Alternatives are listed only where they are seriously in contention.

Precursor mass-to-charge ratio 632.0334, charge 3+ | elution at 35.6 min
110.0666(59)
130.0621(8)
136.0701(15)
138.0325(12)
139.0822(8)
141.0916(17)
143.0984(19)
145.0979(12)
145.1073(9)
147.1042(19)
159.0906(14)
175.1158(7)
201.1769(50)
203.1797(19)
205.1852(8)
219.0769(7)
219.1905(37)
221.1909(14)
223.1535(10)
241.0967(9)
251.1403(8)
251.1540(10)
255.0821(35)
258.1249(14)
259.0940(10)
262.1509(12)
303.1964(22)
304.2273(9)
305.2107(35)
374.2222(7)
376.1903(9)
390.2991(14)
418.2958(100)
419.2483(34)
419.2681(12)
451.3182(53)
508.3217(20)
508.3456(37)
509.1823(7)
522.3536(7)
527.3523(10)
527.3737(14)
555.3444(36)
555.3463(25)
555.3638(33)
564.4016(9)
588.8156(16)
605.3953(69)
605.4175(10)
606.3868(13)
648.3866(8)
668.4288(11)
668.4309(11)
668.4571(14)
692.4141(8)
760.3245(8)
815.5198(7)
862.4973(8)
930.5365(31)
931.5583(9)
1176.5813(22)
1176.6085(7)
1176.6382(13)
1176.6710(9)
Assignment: (itraq8)-IHLFDMDIPGK(itraq8) 0.99
Modifications: an iTRAQ 8-plex tag on the N-terminus and an iTRAQ 8-plex tag on K11; Calculated mass: 1893.0644 Da; Intensity explained: 35%; Bond coverage: 9 of 10; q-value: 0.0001; Precursor neutral mass: 1893.078 Da; Order not shown by the fragments: M6-D7
Fragment ions: 451.3182: y1 +K(itraq8), 508.3456: y2 +G, 605.3953: y3 +P, 303.1964: y3(2+), 418.2958: b1 +(itraq8)-I, 555.3638: b2 +H, 668.4309: b3 +L, 815.5198: b4 +F, 930.5365: b5 +D, 1176.6085: b7 +MD, 588.8156: b7(2+), 390.2991: a1, 527.3523: a2, 376.1903: int(LFD)

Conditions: Organism: Arachis hypogaea. Recorded for this sample: run type: fraction series; material: shell; extract: high-pH reversed-phase peptide fraction; itraq channels: mixed treatment conditions. For digestion, trypsin was used. The instrument in this experiment was TripleTOF 5600.